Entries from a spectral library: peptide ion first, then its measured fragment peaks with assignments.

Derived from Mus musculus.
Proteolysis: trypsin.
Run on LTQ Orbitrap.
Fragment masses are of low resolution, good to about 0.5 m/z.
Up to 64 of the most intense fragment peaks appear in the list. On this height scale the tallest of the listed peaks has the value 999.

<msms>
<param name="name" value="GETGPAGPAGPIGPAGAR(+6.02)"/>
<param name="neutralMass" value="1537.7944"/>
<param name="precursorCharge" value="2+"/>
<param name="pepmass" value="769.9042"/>
<mz_array>366.1 451.3 477.3 495.2 508.2 513.1 513.9 534.2 552.1 570.2 597.8 602.9 611.8 626.4 667.8 671.2 676.1 676.9 699.8 701.0 716.7 720.2 725.7 726.4 727.3 733.1 738.3 742.5 743.5 744.4 747.0 748.2 749.7 750.7 751.6 752.4 753.4 754.4 755.5 756.2 757.2 757.9 760.1 760.9 777.1 795.2 801.3 802.4 872.4 969.3 970.4 987.3 1005.3 1025.3 1026.4 1027.4 1044.4 1062.4 1085.3 1086.3 1097.5 1194.6 1230.3 1358.4</mz_array>
<intensity_array>37 48 148 158 67 52 60 486 262 91 444 96 180 412 49 93 66 483 38 38 135 268 59 276 189 57 230 42 67 402 48 82 53 86 222 139 138 49 73 42 101 42 214 310 74 66 506 44 45 999 71 158 155 37 569 60 48 53 43 47 45 88 42 48</intensity_array>
<annotation>"" "" "y5" "b6-H2O" "" "b6" "y12++" "y6" "b7-H2O" "b7" "y14++" "" "" "y15++" "" "" "" "y16++" "" "" "" "b9-H2O" "" "y8-H2O" "" "" "b9" "" "" "y8" "" "" "" "" "" "" "" "" "" "" "" "" "" "precursor-H2O++" "b10-H2O" "b10" "y9" "y9 iso1" "y10" "y11" "y11 iso1" "b12-H2O" "b12" "" "y12" "y12 iso1" "b13-H2O" "b13" "" "" "y13" "y14" "b15" "b17"</annotation>
</msms>
How sure: 99%

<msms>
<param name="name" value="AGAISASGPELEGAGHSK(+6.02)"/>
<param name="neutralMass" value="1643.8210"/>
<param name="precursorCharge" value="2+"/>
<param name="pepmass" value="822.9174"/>
<mz_array>269.2 339.3 340.2 356.2 426.5 427.4 434.3 453.2 484.2 522.3 523.3 526.5 540.2 544.3 558.4 562.3 579.4 587.9 597.4 615.3 657.9 666.1 667.0 673.3 691.4 723.4 724.1 759.2 779.4 786.5 787.5 796.2 803.8 804.4 805.2 806.4 813.9 936.5 954.6 1012.5 1029.9 1030.6 1031.6 1065.5 1069.8 1083.4 1084.4 1087.1 1087.7 1088.6 1156.7 1173.6 1174.7 1175.8 1193.7 1211.8 1227.4 1245.7 1314.5 1331.0 1332.2 1332.8 1333.8 1405.8</mz_array>
<intensity_array>66 49 81 48 58 85 126 48 76 42 82 60 46 73 53 267 72 75 93 111 103 84 258 49 116 137 46 45 94 42 42 42 49 253 386 42 999 42 41 54 196 674 64 84 122 100 54 303 532 114 50 106 849 76 72 44 50 363 51 41 125 350 51 150</intensity_array>
<annotation>"" "" "" "" "" "" "y4" "b6-H2O" "" "" "" "" "b7-H2O" "" "b7" "y6" "" "y12++" "b8-H2O" "b8" "y14-H2O++" "" "y14++" "y7-H2O" "y7" "y15++" "" "y16++" "" "y8-H2O" "" "" "" "y8" "" "" "precursor-H2O++" "b11-H2O" "b11" "y10-H2O" "" "y10" "y10 iso1" "b12-H2O" "" "b12" "b12 iso1" "" "y11" "y11 iso1" "y12-H2O" "" "y12" "y12 iso1" "b14-H2O" "b14" "" "y13" "" "" "" "y14" "y14 iso1" "b16"</annotation>
</msms>
How sure: 99%